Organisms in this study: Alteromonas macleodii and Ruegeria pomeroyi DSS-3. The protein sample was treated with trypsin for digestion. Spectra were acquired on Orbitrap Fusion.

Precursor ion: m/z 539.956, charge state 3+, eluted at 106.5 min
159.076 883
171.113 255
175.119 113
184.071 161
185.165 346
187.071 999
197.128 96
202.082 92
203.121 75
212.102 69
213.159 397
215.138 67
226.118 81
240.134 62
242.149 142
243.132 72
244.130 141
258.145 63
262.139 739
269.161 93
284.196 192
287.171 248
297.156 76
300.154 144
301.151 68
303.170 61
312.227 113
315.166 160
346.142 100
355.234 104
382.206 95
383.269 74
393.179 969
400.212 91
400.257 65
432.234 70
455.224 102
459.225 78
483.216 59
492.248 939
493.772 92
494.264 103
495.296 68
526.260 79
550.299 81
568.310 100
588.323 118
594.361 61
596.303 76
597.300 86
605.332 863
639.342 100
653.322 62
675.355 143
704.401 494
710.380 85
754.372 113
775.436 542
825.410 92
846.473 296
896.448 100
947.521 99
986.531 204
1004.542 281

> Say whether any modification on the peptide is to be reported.
Modifications to report: none.

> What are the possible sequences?
1. GELGSGLGTAAVIVMDK	99%

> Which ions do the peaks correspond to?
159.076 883 a2
171.113 255 internal LG
175.119 113 ?
184.071 161 internal GSG-H2O
185.165 346 internal VI-CO
187.071 999 b2
197.128 96 ?
202.082 92 internal GSG
203.121 75 ?
212.102 69 ?
213.159 397 internal VI
215.138 67 internal EL-CO
226.118 81 ?
240.134 62 internal LGS-H2O
242.149 142 internal AAV
243.132 72 internal EL
244.130 141 y2-H2O
258.145 63 internal LGS
262.139 739 y2
269.161 93 ?
284.196 192 internal AVI
287.171 248 ?
297.156 76 ?
300.154 144 b3
301.151 68 internal GTAA
303.170 61 y5 2+
312.227 113 internal VIV
315.166 160 internal LGSG
346.142 100 internal VMD
355.234 104 internal AAVI
382.206 95 ?
383.269 74 ?
393.179 969 y3
400.212 91 ?
400.257 65 ?
432.234 70 ?
455.224 102 ?
459.225 78 internal IVMD
483.216 59 b6-H2O
492.248 939 y4
493.772 92 y10-H2O 2+
494.264 103 y10-NH3 2+
495.296 68 ?
526.260 79 ?
550.299 81 ?
568.310 100 ?
588.323 118 ?
594.361 61 ?
596.303 76 b7-H2O
597.300 86 ?
605.332 863 y5
639.342 100 ?
653.322 62 b8-H2O
675.355 143 ?
704.401 494 y6
710.380 85 ?
754.372 113 b9-H2O
775.436 542 y7
825.410 92 b10-H2O
846.473 296 y8
896.448 100 b11-H2O
947.521 99 y9
986.531 204 y10-H2O
1004.542 281 y10

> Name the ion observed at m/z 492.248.
m/z 492.248: y4, the last 4 residues (VMDK), charge 1+.